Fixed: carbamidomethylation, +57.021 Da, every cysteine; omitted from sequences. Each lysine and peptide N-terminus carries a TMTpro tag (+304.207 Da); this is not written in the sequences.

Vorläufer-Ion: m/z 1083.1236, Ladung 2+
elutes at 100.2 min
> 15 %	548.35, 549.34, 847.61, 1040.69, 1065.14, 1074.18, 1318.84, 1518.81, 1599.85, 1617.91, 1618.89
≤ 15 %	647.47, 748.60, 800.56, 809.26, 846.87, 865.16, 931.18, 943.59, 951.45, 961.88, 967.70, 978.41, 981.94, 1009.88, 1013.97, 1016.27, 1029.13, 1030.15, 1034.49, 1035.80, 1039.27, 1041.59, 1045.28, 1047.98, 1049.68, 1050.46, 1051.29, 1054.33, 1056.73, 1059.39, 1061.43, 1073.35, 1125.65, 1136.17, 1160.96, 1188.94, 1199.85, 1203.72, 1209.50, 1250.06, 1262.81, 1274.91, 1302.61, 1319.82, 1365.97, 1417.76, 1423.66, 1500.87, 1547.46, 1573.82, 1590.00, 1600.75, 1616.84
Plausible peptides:
1. MKGDYDVTVPK: 0.99
Modified residues: only the fixed ones | Formula: C79[13C]21H164N16[15N]6O27S | Theoretical neutral mass: 2164.2384 Da | Mass error: -2.6 ppm | Cleavages seen: 6 of 10 | Taxon: Homo sapiens | Measured neutral mass: 2164.233 Da | Residues whose order the peaks leave open: M1-D4, P10-K11
Ion assignments: 548.35 y2, 549.34 y2+i, 647.47 y3, 748.60 y4, 847.61 y5, 1040.69 b4, 1041.59 b4+i, 1074.18 precursor-H2O(2+), 1125.65 y7, 1203.72 b5, 1318.84 b6, 1319.82 b6+i, 1417.76 b7, 1500.87 b8-H2O, 1518.81 b8, 1590.00 a9, 1599.85 b9-H2O, 1600.75 b9-H2O+i, 1617.91 b9, 1618.89 b9+i

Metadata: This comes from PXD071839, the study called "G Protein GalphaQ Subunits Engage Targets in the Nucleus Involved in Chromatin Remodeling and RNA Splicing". Biological source: Homo sapiens. Experimental condition: strain: HEK293A; material: cells; extract: streptavidin pulldown of biotinylated proteins; multiplexed conditions: Galphaq(Q209L)-TurboID, Galphaq(wild type)-TurboID, TurboID-CaaX control. The proteins underwent trypsin digestion. Peptides were fragmented with CID and the spectra were recorded on Orbitrap Fusion. Fragment tolerance: 0.5 m/z.